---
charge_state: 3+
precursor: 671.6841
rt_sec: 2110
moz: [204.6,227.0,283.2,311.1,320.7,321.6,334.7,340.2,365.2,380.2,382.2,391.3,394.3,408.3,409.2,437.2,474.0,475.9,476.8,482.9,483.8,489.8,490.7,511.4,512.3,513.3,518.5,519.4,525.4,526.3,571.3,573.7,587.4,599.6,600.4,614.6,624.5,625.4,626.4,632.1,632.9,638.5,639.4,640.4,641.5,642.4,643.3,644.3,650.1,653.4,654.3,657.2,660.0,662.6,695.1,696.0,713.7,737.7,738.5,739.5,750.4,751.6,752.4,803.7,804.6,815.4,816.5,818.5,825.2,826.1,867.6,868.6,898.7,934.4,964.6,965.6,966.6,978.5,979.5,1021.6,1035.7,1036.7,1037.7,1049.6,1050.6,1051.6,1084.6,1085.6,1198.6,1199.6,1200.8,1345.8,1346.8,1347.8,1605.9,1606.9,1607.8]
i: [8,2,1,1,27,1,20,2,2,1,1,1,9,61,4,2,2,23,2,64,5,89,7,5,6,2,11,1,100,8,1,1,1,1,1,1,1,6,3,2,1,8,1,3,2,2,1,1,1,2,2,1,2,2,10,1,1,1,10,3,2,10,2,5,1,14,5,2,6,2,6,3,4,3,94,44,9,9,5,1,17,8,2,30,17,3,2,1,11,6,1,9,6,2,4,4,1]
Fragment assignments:
- a_10, 1198.6
- b_6-NH3, 738.5
- y_7^2, 394.3
- b_5-NH3, 625.4
- b_15^2, 898.7
- b_6-NH3 isotope, 739.5
- y_6-H2O, 640.4
- b_5-NH3 isotope, 626.4
- b_5, 642.4
Likeliest peptide: (cam)-DARNKLNDLEEALQQAK - 30%

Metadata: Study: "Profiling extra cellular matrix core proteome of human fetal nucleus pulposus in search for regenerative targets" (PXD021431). Species: Homo sapiens. Sample conditions: material: nucleus pulposus tissue; extract: total protein (RIPA and 2% SDS), SDS-PAGE pre-fractionated. Proteolysis was carried out with trypsin. Fragment spectra were generated by CID and measured on LTQ Orbitrap Velos. Fragment tolerance: 0.5 m/z.